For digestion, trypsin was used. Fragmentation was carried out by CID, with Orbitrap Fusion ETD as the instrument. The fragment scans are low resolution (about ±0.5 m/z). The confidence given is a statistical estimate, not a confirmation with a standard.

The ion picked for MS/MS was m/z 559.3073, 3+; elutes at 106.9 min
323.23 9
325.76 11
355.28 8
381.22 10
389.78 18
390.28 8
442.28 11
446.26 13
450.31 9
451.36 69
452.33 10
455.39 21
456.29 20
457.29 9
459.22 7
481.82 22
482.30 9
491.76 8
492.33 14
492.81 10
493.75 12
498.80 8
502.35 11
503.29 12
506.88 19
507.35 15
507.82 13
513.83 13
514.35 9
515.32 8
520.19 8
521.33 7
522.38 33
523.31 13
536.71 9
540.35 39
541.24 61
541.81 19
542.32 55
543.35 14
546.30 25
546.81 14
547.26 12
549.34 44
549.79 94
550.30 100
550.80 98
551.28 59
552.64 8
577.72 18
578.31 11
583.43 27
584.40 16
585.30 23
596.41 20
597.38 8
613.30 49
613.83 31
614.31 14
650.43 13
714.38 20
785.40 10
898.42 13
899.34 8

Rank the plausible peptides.
LNDLEEALQQAK(+304.21)
Conf.: 99%

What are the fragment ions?
451.36  y_1+
452.33  y_1+ isotope
481.82  y_6++
513.83  b_9++
522.38  y_2+
523.31  y_2+ isotope
546.30  y_7++
585.30  b_5+
613.30  b_11++
650.43  y_3+
714.38  b_6+
785.40  b_7+
898.42  b_8+
899.34  b_8+ isotope

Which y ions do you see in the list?
y1, y2, y3, y6 and y7.

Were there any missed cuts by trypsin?
Missed sites: 0.

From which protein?
Keratin, type II cytoskeletal 2 epidermal (KRT2, P35908), residues 442 to 453.

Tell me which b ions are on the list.
b5, b6, b7, b8, b9 and b11.